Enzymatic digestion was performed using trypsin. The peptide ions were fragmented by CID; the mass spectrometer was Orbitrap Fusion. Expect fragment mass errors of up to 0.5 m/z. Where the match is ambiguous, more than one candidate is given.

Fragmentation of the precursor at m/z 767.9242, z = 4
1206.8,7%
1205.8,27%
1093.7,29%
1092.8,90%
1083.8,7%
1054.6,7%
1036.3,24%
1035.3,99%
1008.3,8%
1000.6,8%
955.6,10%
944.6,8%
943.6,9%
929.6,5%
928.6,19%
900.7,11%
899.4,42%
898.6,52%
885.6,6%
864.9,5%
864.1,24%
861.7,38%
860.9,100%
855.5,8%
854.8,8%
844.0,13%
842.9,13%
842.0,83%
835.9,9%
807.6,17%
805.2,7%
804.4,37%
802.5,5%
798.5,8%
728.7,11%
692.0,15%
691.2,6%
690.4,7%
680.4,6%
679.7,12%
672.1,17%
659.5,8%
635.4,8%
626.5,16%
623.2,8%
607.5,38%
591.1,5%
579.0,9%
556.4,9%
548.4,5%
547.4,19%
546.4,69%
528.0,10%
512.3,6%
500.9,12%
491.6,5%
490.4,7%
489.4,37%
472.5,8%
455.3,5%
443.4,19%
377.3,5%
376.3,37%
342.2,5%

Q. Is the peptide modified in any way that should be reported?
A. Yes, the peptide carries a TMT 6/10/11-plex tag on the N-terminus, carbamidomethylation on C13 and a TMT 6/10/11-plex tag on K25.

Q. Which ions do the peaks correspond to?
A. 376.3 y1+; 489.4 y2+; 546.4 y3+; 659.5 y4+; 885.6 y6+; 443.4 y6++; 1000.6 y7+; 500.9 y7++; 579.0 y8++; 607.5 y9++; 672.1 y10++; 728.7 y11++; 844.0 y13++; 900.7 y14++; 1008.3 y17++; 955.6 b7+; 1054.6 b8+; 528.0 b8++; 692.0 b12++; 807.6 b14++; 864.1 b15++; 928.6 b16++; 1035.3 b18++; 1092.8 b19++; 1205.8 b21++; 798.5 b14-H2O++; 377.3 y1+ iso1; 490.4 y2+ iso1; 547.4 y3+ iso1

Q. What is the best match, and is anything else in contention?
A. [+229.1629]-GEETPVIVGSALC[+57.0215]ALEGRDPELGLK[+229.1629]
ID confidence: confident, 99%